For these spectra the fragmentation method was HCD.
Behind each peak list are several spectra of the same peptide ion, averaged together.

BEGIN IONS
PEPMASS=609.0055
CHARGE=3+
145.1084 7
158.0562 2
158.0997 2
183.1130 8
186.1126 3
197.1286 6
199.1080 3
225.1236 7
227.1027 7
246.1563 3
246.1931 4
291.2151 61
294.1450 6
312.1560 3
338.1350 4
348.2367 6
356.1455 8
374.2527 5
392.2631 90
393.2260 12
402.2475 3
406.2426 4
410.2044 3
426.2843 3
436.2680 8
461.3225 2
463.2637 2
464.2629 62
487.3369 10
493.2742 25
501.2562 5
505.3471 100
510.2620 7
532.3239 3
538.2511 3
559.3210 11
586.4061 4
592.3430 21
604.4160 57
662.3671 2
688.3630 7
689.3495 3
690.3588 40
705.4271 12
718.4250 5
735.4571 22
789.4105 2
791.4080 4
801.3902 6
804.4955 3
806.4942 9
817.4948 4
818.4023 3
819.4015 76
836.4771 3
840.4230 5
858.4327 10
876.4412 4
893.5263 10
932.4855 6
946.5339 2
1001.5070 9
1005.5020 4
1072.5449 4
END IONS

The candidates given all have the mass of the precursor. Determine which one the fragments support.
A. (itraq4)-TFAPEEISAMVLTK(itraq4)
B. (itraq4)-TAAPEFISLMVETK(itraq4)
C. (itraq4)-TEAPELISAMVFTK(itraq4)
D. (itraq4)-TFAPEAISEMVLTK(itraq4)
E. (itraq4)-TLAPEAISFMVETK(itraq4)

Option A.

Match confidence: 99%
Ions assigned:
  145.1084 cleaved tag
  199.1080 internal PE-28
  227.1027 internal PE
  246.1563 b1
  291.2151 y1
  338.1350 internal PEE-18
  356.1455 internal PEE
  374.2527 y2-18
  392.2631 y2
  393.2260 b2
  436.2680 a3
  464.2629 b3
  487.3369 y3-18
  505.3471 y3
  559.3210 y9-18^2
  586.4061 y4-18
  604.4160 y4
  662.3671 a5
  690.3588 b5
  718.4250 y5-17
  735.4571 y5
  791.4080 a6
  801.3902 b6-18
  806.4942 y6
  819.4015 b6
  893.5263 y7
  932.4855 b7
  1001.5070 b8-18
  1072.5449 b9-18